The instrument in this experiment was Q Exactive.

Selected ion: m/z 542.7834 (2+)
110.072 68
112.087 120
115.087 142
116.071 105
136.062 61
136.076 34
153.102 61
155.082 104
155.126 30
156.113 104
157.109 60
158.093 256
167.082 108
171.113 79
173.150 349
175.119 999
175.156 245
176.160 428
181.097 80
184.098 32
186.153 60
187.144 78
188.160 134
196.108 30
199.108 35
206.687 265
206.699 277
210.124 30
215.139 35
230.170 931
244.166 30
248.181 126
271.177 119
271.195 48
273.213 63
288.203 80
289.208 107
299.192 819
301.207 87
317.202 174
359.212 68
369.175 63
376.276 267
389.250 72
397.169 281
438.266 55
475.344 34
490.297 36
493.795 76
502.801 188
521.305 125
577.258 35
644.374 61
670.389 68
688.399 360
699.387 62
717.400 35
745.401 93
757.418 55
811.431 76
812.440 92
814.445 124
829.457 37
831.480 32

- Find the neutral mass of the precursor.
  Subtract 1.00728 from the m/z and multiply the result by 2: 1083.552 Da.

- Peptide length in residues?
  7 residues long.

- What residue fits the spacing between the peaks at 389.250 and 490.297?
  The step is 101.047; threonine (T) has residue mass 101.048 and matches it.

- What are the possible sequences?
  (+229.16)-S(+79.97)PTTTLR
Posterior probability: 0.99

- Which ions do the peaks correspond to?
  112.09 R-NH3 immonium
157.11 y1-H2O
158.09 y1-NH3
175.12 y1
230.17 cleaved tag
271.18 y2-NH3
288.20 y2
369.18 a1
389.25 y3
397.17 b1
490.30 y4
493.80 prec-H3PO4^2
577.26 b3-H2O
670.39 y6-H2O
688.40 y6
699.39 b5-H3PO4

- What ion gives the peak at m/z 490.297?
  The ion y4 gives the peak at m/z 490.297; it corresponds to the last 4 residues (TTLR), charge 1+.

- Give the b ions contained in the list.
  b1.